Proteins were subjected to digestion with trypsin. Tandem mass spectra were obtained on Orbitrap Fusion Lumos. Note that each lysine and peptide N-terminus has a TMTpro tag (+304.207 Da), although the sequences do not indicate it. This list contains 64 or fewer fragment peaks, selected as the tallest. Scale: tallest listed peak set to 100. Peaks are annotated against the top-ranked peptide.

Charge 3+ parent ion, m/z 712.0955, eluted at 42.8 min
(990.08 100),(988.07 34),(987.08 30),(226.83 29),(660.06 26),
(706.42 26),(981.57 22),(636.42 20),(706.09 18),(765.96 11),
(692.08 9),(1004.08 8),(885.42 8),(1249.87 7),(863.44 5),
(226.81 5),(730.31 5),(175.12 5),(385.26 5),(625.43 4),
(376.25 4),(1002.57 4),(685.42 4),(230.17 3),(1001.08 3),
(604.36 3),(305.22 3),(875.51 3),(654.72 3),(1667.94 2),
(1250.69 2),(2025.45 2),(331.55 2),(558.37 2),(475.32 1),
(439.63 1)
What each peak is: 175.12 is y1+; 385.26 is y3+; 1249.87 is y5+; 625.43 is y5++; 765.96 is y8++; 376.25 is b1+; 475.32 is b2+; 604.36 is b3+; 885.42 is b6+; 875.51 is b8++; 685.42 is y6-NH3++; 706.09 is prec-H2O+++; 706.42 is prec-NH3+++; 305.22 is whole tag
Putative peptide: AVESGDKKPLR + a sodium ion in place of a proton (+21.982 Da) (site open) (0.90)
Precursor neutral mass: 2133.265 Da